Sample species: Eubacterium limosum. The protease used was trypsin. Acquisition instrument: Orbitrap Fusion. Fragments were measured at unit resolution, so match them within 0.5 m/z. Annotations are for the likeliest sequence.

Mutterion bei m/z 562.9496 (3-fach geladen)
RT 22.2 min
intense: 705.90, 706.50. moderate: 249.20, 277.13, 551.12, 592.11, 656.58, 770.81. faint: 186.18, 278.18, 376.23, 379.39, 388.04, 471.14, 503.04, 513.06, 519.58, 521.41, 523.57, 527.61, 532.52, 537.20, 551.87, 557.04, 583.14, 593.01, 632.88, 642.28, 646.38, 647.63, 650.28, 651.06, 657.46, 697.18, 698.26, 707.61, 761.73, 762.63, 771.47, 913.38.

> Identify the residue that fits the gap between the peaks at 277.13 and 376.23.
Gap of 99.10 observed, consistent with residue mass 99.07 for valine (V).

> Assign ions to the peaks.
y5 646.38, y10++ 592.11, y11++ +E 656.58, y12++ +V 705.90, b2 +FE 277.13, b3 +V 376.23, b5 +EH 642.28, b8 +GVD 913.38, b9++ +K 521.41, b11++ +EE 650.28, a2 249.20, y11-H2O++ or y11-NH3++ 647.63, b13++ or y13++ 770.81, precursor-H2O+++ 557.04

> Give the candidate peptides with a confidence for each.
1. FEVEHGVDKEEIQK, secure, 99%

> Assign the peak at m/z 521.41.
m/z 521.41: b9++, the first 9 residues (FEVEHGVDK), charge 2+.

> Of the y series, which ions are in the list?
y5, y10, y11 and y12.

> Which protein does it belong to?
Phenylacetate-coenzyme A ligase (B2M23_02320, A0AAC9W1W8), residues 358 to 371 (not unique: other genes encoding it, 1).

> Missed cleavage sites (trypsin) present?
1 missed, following K9.